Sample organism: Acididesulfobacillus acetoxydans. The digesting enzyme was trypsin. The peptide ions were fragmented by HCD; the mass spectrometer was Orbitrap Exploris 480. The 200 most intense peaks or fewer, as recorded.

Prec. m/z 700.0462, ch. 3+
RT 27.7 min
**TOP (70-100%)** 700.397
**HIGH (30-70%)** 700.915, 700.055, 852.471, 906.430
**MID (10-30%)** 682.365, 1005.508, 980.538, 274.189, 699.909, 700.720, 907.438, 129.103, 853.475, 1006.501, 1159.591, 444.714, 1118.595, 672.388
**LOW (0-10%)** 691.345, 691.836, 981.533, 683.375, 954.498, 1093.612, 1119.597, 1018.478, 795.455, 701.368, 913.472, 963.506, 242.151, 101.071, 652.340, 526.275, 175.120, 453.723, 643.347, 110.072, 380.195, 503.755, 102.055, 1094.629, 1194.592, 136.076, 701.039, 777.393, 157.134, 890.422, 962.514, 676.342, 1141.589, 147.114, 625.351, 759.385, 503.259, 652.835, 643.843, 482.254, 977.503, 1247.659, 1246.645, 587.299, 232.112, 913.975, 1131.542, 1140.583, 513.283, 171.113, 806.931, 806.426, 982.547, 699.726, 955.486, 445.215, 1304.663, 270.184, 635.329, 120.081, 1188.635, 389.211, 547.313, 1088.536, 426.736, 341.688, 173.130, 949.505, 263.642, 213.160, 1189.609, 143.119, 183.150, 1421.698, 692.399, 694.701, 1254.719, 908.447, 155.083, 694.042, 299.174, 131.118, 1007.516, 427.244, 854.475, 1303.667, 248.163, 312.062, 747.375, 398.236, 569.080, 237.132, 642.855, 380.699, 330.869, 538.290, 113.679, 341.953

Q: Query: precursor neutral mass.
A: The expression (m/z − 1.00728) × 3 evaluates to 2097.117 Da.

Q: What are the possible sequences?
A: RVGAEYTEVLQGLGVHDVR, 0.99

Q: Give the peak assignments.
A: 101.071 [Q immonium], 102.055 [E immonium], 110.072 [H immonium], 120.081 [b(2)-17(2+)], 136.076 [Y immonium], 143.119 [int. GL-28], 171.113 [int. GL], 175.120 [y(1)], 213.160 [int. VL], 242.151 [int. LQ], 263.642 [y(4)(2+)], 270.184 [int. LGV], 274.189 [y(2)], 299.174 [int. LQG], 341.688 [y(6)(2+)], 380.195 [b(7)-18(2+)], 380.699 [b(7)-18(2+) M+1], 389.211 [y(3)], 398.236 [y(7)(2+)], 426.736 [y(8)(2+)], 444.714 [b(8)-18(2+)], 445.215 [b(8)-18(2+) M+1], 453.723 [b(8)(2+)], 482.254 [y(9)-17(2+)], 503.259 [b(9)(2+)], 513.283 [b(5)], 526.275 [y(4)], 547.313 [y(10)(2+)], 625.351 [y(5)], 643.347 [b(12)-18(2+)], 643.843 [b(12)-18(2+) M+1], 652.340 [b(12)(2+)], 676.342 [b(6)], 682.365 [y(6)], 694.042 [p-18(3+)], 759.385 [b(7)-18], 777.393 [b(7)], 795.455 [y(7)], 852.471 [y(8)], 853.475 [y(8) M+1], 854.475 [y(8) M+2], 906.430 [b(8)], 907.438 [b(8) M+1], 908.447 [b(8) M+2], 913.472 [y(17)-17(2+)], 913.975 [y(17)-17(2+) M+1], 962.514 [b(18)(2+)], 963.506 [y(9)-17], 980.538 [y(9)], 981.533 [y(9) M+1], 1005.508 [b(9)], 1093.612 [y(10)], 1118.595 [b(10)], 1119.597 [b(10) M+1], 1246.645 [b(11)], 1247.659 [b(11) M+1], 1303.667 [b(12)], 1304.663 [b(12) M+1]

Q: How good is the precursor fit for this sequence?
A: Using the theoretical m/z of 700.0395, one obtains an error of +9.6 ppm.